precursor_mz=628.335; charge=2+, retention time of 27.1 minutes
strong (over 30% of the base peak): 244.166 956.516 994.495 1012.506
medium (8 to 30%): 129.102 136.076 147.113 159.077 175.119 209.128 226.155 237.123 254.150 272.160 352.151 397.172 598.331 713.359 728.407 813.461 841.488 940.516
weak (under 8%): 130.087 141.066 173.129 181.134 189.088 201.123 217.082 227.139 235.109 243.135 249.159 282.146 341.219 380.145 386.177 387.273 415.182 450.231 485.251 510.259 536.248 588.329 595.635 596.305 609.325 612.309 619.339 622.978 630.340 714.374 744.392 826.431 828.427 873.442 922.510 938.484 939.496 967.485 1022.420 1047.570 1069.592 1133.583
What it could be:
  E[Carbamidomethyl]IDLVNRDPK [tentative, 45%]
  [Carbamidomethyl]-EIDLVNRDPK [tentative, 40%]
The fragments leave the site open.
Fragment matches, assuming the first: y1-H2O at 129.102; y1-NH3 at 130.087; y1 at 147.113; a1 at 159.077; y2-H2O at 226.155; y2-NH3 at 227.139; y2 at 244.166; a2 at 272.160; b2-H2O at 282.146; int NRD at 386.177; b3-H2O at 397.172; b3 at 415.182; int VNRD at 485.251; b4-H2O at 510.259; b5-H2O at 609.325; y5-NH3 at 612.309; y6 at 728.407; y7 at 841.488; y8-NH3 at 939.496; y8 at 956.516; b8-H2O at 994.495; b8 at 1012.506; y9 at 1069.592

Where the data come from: Origin (species): Homo sapiens. Sample conditions: material: lens fiber cells; extract: urea-insoluble fraction. Protease used: trypsin. These are HCD spectra acquired on Q Exactive.